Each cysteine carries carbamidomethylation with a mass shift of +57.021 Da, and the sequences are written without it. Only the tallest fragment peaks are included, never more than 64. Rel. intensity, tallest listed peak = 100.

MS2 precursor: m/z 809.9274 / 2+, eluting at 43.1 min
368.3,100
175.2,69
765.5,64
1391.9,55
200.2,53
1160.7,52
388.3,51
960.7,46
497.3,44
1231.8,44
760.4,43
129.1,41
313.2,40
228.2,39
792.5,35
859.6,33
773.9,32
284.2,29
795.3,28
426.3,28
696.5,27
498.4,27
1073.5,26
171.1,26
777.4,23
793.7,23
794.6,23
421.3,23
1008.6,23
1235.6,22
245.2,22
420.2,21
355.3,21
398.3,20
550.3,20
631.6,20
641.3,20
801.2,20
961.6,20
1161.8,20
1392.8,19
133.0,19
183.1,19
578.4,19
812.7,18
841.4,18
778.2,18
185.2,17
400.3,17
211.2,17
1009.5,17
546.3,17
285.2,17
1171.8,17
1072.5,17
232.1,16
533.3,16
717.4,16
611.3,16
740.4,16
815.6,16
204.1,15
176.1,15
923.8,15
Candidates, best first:
- NLCASLTVENEKLK (confidence 99%)
Elemental formula: C68H119N19O24S
Monoisotopic mass: 1617.8396 Da
Error: +0.4 ppm
Share of listed intensity explained: 37%
Protein: Uncharacterized protein (TGME49_239300, S8GG84)
Protein positions: 145-158
Neutral mass: 1617.840 Da
Residues whose order the peaks leave open: N1-L2, V8-E9, N10-K14
What each peak is:
631.6,y5+
859.6,y7+ +VE
960.7,y8+ +T
1160.7,y10+ +SL
1231.8,y11+ +A
1391.9,y12+ +C
696.5,y12++
228.2,b2+ +NL
388.3,b3+ +C
546.3,b5+ +AS
129.1,y1-H2O+
211.2,b2-NH3+
641.3,b6-H2O+
841.4,b8-H2O+
200.2,a2+
760.4,b7+ or y6+
801.2,precursor-H2O++
961.6,y8+ isotope
1161.8,y10+ isotope
1392.8,y12+ isotope

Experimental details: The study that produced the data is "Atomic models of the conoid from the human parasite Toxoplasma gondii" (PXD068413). The sample is from Toxoplasma gondii. Proteins were cut into peptides with trypsin. MS/MS acquired on Orbitrap Eclipse. Fragment tolerance: 0.5 m/z.